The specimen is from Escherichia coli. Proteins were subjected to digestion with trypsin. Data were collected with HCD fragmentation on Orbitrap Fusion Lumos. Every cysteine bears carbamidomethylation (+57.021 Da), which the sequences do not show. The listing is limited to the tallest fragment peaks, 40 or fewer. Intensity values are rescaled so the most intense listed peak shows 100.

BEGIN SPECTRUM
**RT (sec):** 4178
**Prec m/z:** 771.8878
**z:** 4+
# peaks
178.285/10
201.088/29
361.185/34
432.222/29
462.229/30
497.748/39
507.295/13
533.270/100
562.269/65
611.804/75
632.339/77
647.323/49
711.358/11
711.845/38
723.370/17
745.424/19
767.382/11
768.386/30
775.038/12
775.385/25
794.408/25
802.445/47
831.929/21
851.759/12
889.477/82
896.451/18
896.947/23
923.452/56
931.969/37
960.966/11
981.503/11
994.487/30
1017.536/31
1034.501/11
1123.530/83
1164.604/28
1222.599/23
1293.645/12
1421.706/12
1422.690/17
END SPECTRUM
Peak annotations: 361.185 is y3, 432.222 is y4, 533.270 is y5, 632.339 is y6, 745.424 is y7, 802.445 is y8, 889.477 is y9, 1017.536 is y10, 1164.604 is y11, 1421.706 is y13, 711.358 is y13 2+, 775.385 is y14 2+, 831.929 is y15 2+, 896.451 is y16 2+, 931.969 is y17 2+, 981.503 is y18 2+, 507.295 is b4, 723.370 is b6, 794.408 is b7, 923.452 is b8, 462.229 is b8 2+, 994.487 is b9, 497.748 is b9 2+, 1123.530 is b10, 562.269 is b10 2+, 1222.599 is b11, 611.804 is b11 2+, 1293.645 is b12, 647.323 is b12 2+, 1422.690 is b13, 711.845 is b13 2+, 768.386 is b14 2+, 960.966 is b17 2+, 1034.501 is b18 2+, 767.382 is prec-H2O 4+, 201.088 is int EA, 896.947 is y16 2+ 13C
Peptide matches:
1) HE(me)IISEAEAEVAEIQEQFQSGLVTAGER | 0.80
2) HEIISE(me)AEAEVAEIQEQFQSGLVTAGER | 0.05
The fragments leave the site open.
Protein: DNA-directed RNA polymerase subunit beta' (rpoC, P0A8T8)